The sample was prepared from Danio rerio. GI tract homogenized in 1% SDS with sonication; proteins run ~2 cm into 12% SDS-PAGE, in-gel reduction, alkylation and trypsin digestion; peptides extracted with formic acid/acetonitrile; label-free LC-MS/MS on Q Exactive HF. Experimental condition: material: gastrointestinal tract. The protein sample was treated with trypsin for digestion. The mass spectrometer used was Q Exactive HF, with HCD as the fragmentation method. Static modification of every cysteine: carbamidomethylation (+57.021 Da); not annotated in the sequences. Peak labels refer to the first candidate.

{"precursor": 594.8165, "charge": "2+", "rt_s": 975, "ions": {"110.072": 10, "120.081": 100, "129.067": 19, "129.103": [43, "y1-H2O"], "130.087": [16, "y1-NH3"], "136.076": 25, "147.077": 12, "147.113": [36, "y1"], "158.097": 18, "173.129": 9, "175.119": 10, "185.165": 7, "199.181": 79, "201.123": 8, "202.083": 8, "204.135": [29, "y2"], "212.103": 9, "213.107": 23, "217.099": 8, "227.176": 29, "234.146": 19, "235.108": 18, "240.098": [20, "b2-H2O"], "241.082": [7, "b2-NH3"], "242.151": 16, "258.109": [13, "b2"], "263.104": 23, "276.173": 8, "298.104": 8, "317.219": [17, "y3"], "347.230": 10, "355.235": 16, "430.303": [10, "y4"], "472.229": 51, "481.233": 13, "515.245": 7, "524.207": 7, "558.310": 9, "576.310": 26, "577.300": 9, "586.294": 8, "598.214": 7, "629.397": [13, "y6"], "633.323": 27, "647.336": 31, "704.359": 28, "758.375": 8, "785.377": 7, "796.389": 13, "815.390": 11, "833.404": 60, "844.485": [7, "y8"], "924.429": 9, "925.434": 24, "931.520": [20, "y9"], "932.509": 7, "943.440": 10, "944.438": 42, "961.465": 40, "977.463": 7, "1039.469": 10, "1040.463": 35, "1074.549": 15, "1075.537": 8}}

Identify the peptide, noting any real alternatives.
* EQSNTAQILGK - 0.99

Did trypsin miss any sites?
Zero missed sites.

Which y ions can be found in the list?
y1, y2, y3, y4, y6, y8 and y9.

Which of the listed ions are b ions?
b2.